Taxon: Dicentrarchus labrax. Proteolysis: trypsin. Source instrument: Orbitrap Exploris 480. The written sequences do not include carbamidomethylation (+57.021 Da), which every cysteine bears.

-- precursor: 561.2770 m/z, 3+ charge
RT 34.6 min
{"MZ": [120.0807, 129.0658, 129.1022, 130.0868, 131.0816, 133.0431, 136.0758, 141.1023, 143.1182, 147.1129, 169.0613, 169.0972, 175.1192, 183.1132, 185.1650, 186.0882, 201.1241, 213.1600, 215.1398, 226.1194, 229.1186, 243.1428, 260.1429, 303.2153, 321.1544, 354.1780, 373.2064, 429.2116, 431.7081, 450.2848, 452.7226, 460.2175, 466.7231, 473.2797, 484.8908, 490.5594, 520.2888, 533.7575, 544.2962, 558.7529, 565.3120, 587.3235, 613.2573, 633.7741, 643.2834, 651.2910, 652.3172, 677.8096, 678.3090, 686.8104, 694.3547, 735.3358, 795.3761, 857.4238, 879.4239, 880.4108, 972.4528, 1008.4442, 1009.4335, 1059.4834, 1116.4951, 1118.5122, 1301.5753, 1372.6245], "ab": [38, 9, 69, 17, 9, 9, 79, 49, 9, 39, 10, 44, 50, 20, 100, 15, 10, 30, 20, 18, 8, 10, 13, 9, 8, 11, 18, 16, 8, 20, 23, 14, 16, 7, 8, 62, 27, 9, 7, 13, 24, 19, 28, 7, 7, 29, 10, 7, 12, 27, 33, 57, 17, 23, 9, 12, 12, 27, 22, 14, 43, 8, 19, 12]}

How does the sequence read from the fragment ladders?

Precursor record: m/z 561.2770 | charge 3+ | neutral mass 1680.809 Da.

With water plus a proton (19.018) as the starting point, the y ladder from the C-terminus reads:
y1 175.1192: +156.1014 = R
y2 303.2153: +128.0961 = K
y3 450.2848: +147.0695 = F
y4 565.3120: +115.0272 = D
y5 694.3547: +129.0427 = E
y6 857.4238: +163.0691 = Y
y7 972.4528: +115.0290 = D
y8 1059.4834: +87.0306 = S
y9 1116.4951: +57.0117 = G
y11 1301.5753: +185.0802 = a gap (could be A + N, or G + Q, in either order)
y12 1372.6245: +71.0492 = A
Spacing between the final y ion and MH+: 309.19 = a gap, left open

Combined: <309.19>A<185.0802>GSDYEDFKR. These steps give only the mass of each gap.

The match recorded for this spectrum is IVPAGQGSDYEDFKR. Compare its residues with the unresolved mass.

309.19 Da is IVP, whose residues add up to 309.205.
185.0802 Da is GQ, whose residues add up to 185.080.
The whole peptide comes to 1680.811 Da, against 1680.809 measured.

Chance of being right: 0.99
Fragment matches: 120.0807 F immonium | 129.0658 internal AG | 136.0758 Y immonium | 141.1023 internal PA-CO | 169.0972 internal PA | 175.1192 y1 | 185.1650 a2 | 186.0882 internal GQ | 213.1600 b2 | 226.1194 internal PAG | 303.2153 y2 | 354.1780 internal PAGQ | 429.2116 y6 2+ | 450.2848 y3 | 490.5594 y13 3+ | 558.7529 y9 2+ | 565.3120 y4 | 651.2910 y11 2+ | 677.8096 y12-H2O 2+ | 678.3090 y12-NH3 2+ | 686.8104 y12 2+ | 694.3547 y5 | 735.3358 y13 2+ | 857.4238 y6 | 972.4528 y7 | 1059.4834 y8 | 1116.4951 y9 | 1301.5753 y11 | 1372.6245 y12